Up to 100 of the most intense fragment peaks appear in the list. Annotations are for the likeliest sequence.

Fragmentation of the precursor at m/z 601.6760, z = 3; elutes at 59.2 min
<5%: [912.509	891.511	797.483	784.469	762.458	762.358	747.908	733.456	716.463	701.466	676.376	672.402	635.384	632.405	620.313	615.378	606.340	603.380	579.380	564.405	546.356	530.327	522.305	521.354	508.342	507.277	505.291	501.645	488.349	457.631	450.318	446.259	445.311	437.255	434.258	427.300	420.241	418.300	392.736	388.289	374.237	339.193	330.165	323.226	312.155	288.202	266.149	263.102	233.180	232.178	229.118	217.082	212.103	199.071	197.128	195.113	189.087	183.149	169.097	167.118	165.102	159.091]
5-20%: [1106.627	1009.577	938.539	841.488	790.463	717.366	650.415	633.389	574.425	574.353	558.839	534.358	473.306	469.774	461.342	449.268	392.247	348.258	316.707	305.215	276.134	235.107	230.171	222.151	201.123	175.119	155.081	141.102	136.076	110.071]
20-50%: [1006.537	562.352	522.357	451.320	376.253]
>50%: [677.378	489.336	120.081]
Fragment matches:
y1 +K(+304.21): 451.320
y2 +A: 522.357
y3 +Q: 650.415
y4 +F: 797.483
y5 +D: 912.509
b1 +(+304.21)-S: 392.247
b2 +G: 449.268
b3 +I: 562.352
b4 +D: 677.378
b5 +I: 790.463
b6 +T: 891.511
b7 +D: 1006.537
y3-H2O: 632.405
y3-NH3: 633.389
a3: 534.358
internal TD-CO: 189.087
internal TD-H2O: 199.071
internal ID-CO: 201.123
internal TD: 217.082
internal ID: 229.118
internal DF-CO: 235.107
internal DF: 263.102
internal FQ: 276.134
internal DIT-H2O: 312.155
internal DIT: 330.165
Imm-F: 120.081
cleaved tag: 305.215
Likeliest peptide: (+304.21)-SGIDITDFQAK(+304.21)
Match confidence: 0.99
Modified residues: a TMTpro tag on the N-terminus and a TMTpro tag on K11 | Molecular formula: C68[13C]14H133N15[15N]4O25 | Precursor mass error: -0.5 ppm | Intensity explained: 50% | Bond coverage: 10 of 10 | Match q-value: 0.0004 | Taxon: Homo sapiens | Neutral mass: 1802.006 Da

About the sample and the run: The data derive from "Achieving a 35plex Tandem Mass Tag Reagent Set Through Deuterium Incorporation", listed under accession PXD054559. The biological material was derived from Homo sapiens. The study extends TMTpro isobaric tagging to a 35-plex set by adding deuterium-containing reporter variants, normalising non-deuterated and deuterated channels as separate sub-plexes joined by a bridge channel. The approach was applied to compare protein expression between human cell lines and to a cysteine chemoproteomics experiment for compounds binding Pin1 cysteine-113. Sample conditions: material: cells. The proteins had been digested by trypsin. Fragmentation | HCD.